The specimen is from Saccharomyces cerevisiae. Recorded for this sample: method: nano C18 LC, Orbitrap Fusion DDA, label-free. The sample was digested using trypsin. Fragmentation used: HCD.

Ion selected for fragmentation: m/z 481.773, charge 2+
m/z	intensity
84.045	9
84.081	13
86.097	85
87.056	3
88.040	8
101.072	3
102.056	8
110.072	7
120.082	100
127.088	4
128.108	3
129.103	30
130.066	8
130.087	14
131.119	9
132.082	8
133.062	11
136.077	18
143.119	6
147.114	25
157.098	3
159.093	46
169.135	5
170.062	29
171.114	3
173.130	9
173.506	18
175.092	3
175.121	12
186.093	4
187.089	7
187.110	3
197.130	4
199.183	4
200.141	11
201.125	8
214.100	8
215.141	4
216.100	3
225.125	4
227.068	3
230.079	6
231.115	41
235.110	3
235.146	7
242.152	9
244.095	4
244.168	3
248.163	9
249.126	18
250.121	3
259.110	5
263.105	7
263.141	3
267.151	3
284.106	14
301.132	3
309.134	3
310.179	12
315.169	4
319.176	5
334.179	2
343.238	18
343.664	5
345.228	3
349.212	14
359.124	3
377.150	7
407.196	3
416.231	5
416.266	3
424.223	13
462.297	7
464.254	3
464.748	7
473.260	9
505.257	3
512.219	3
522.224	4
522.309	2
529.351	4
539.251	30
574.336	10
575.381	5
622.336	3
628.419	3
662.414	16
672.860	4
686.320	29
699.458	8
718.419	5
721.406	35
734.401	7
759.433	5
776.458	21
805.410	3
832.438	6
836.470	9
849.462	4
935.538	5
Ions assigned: immonium K-NH3 (84.081) | immonium L/I (86.097) | immonium N (87.056) | y1-H2O (129.103) | y1-NH3 (130.087) | y1 (147.114) | immonium W (159.093) | y2 (248.163) | b2-NH3 (284.106) | b2 (301.132) | internal NSL (315.169) | y3 (349.212) | y4 (462.297) | prec-NH3^2+ (473.260) | y5 (575.381) | y6 (662.414) | y7-NH3 (759.433) | y7 (776.458)
Rank 1: WNSLLTTK
Confidence: 0.99
Other possibilities: none found
Chemical formula: C44H71N11O13; Monoisotopic mass: 961.5233 Da; Explained intensity: 31%; Cleavages seen: 7 of 7; Species: Saccharomyces cerevisiae; Order not fixed by the main ion series: none